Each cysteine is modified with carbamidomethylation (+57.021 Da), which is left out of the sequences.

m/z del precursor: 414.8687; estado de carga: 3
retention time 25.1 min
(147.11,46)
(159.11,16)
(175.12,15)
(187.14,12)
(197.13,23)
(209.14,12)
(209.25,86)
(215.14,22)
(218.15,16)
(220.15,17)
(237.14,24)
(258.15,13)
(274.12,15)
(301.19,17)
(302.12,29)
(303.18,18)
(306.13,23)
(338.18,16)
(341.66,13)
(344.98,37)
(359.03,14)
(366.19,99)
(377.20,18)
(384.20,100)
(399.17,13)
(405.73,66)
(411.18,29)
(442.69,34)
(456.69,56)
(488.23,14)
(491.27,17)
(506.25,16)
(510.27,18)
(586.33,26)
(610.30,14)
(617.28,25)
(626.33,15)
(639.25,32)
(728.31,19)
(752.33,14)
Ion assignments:
b7^2+	456.69
y1	147.11
b5	639.25
y4	491.27
y2	218.15
y8^3+	338.18
b6	752.33
Candidates, best first:
  DDDRHLCLAK (confidence 0.99)
PTMs: only the fixed ones; Chemical formula: C50H83N17O18S; Share of listed intensity explained: 18%; Source protein: Olfactomedin-like protein 3 (Olfml3, Q8BK62); Organism: Mus musculus; Measured neutral mass: 1241.584 Da

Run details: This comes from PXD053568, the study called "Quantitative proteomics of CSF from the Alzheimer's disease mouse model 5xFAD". Species of origin: Mus musculus. The protein sample was treated with trypsin for digestion. Peptides were fragmented with HCD and the spectra were recorded on Q Exactive HF.